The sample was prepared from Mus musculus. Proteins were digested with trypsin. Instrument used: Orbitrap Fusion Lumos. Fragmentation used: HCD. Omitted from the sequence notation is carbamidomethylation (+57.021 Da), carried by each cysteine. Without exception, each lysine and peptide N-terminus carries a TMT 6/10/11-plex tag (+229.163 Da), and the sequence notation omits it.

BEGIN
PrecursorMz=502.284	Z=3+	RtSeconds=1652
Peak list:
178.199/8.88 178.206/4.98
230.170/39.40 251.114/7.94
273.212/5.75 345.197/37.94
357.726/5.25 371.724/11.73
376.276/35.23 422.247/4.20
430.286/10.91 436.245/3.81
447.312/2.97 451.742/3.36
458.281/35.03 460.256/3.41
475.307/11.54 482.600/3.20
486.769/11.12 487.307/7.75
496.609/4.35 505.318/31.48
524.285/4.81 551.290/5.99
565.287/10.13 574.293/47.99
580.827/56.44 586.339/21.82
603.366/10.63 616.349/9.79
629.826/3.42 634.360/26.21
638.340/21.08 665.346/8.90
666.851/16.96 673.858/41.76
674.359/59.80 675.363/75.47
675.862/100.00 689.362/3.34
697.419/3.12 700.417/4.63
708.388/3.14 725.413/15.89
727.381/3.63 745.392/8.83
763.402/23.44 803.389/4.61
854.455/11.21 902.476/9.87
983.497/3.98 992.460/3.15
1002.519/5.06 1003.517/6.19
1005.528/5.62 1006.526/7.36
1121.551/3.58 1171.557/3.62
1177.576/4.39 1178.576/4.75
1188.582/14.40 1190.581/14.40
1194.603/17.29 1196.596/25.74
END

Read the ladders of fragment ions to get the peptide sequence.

A neutral mass of 1503.830 Da follows from the precursor at m/z 502.284 with charge 3+.

y-ion series, C-terminus onward, starting at 19.018 (water plus a proton):
y1 376.276: +357.258 = K(+229.16)
y2 505.318: +129.042 = E
y3 634.360: +129.042 = E
y4 763.402: +129.042 = E
Between the last y ion and the whole peptide (MH+): 741.44 = residues left unassigned

Take a proton (1.007) as the start and read the b series from the N-terminus:
b1 345.197: +344.190 = D with the terminal +229.16
b2 458.281: +113.084 = L/I
b3 586.339: +128.058 = Q

Joining the ladders at b 586.339 and y 763.402: 156.10 = R

Peptide match DIQREEEK; calc. mass 1503.830 Da. The ladders do not distinguish L from I.

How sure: 99%
Annotated peaks:
376.276: y1
505.318: y2
634.360: y3
763.402: y4
460.256: y5++
524.285: y6++
580.827: y7++
345.197: b1
458.281: b2
586.339: b3
371.724: b4++
436.245: b5++
565.287: b7++
487.307: y2-H2O
616.349: y3-H2O
745.392: y4-H2O
902.476: y5-NH3
451.742: y5-NH3++
725.413: b4-NH3
854.455: b5-NH3
983.497: b6-NH3
430.286: a2
496.609: prec-NH3+++
230.170: cleaved tag